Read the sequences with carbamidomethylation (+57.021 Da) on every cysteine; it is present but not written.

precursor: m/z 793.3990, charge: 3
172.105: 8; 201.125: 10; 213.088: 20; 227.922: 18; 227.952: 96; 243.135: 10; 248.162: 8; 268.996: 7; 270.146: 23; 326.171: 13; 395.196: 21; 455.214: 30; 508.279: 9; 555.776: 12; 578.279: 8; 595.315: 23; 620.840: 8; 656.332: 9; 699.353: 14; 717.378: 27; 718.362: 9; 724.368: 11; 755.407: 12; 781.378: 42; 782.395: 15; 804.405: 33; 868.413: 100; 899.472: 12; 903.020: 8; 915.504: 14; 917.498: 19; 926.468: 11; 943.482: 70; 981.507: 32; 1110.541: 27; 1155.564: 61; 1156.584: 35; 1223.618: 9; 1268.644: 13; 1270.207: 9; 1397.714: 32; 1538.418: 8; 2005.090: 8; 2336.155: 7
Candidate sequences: {"STVPRVDSTPDLELSGESLM(+15.99)TK": "99%"}
Modifications: oxidation on M20 | Elemental formula: C99H168N26O39S | Calculated monoisotopic mass: 2377.1683 Da | Error: +2.9 ppm | Share of listed intensity explained: 70% | Bonds covered: 12 of 21 | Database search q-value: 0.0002 | Measured neutral mass: 2377.175 Da | Order not shown by the fragments: S1-D7, S8-T9, P10-D11, T21-K22
Matched peaks:
m/z 868.413: y8
m/z 943.482: b9
m/z 1155.564: b11
m/z 781.378: y7
m/z 1397.714: b13
m/z 981.507: y9
m/z 455.214: int. PDLE
m/z 1110.541: y10
m/z 717.378: y7-CH4SO
m/z 270.146: b3-H2O
m/z 595.315: y5
m/z 395.196: y3
m/z 213.088: int. PD
m/z 917.498: y9-CH4SO
m/z 699.353: b13++
m/z 326.171: int. PDL
m/z 1268.644: b12
m/z 555.776: y10++
m/z 755.407: b7
m/z 926.468: b9-NH3
m/z 724.368: y6
m/z 201.125: int. TV
m/z 243.135: int. LE
m/z 508.279: y4
m/z 718.362: y13++
m/z 1223.618: y11
m/z 578.279: b11++
m/z 248.162: y2

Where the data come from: Species in the dataset: Mus musculus and Heterocephalus glaber. Recorded for this sample: extract: in-gel tryptic digest. Cleavage enzyme: trypsin. Instrument used: Orbitrap Exploris 480. Fragmentation used: HCD.